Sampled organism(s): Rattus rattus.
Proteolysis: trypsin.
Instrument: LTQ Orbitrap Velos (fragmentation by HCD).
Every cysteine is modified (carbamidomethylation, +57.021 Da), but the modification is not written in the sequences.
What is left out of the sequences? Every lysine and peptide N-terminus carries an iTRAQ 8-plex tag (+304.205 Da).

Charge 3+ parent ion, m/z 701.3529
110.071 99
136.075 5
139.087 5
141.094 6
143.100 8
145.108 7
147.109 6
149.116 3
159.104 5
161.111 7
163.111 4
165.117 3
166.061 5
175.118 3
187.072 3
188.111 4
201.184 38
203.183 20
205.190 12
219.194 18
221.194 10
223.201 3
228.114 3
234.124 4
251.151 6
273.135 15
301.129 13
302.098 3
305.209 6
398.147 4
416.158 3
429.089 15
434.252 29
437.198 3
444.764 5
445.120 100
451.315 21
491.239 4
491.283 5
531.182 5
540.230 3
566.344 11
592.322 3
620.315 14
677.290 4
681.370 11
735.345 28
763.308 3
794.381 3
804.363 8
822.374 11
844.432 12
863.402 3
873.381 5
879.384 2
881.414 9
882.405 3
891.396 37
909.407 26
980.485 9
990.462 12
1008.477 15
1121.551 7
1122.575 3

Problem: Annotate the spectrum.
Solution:
- 451.315: y1 +K
- 566.344: y2 +D
- 681.370: y3 +D
- 844.432: y4 +Y
- 434.252: b1 +E
- 620.315: b3 +GE
- 735.345: b4 +D
- 822.374: b5 +S
- 909.407: b6 +S
- 1008.477: b7 +V
- 1121.551: b8 +I
- 804.363: b5-H2O
- 891.396: b6-H2O
- 990.462: b7-H2O
- 592.322: a3
- 794.381: a5
- 881.414: a6
- 980.485: a7
- 187.072: int GE
- 251.151: int IH
- 273.135: int HY-CO
- 301.129: int HY
- 302.098: int GED
- 416.158: int HYD
- 531.182: int HYDD
- 110.071: imm. H
- 136.075: imm. Y
- 305.209: whole tag
- 882.405: a6 iso1

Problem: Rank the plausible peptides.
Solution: EGEDSSVIHYDDK - very strong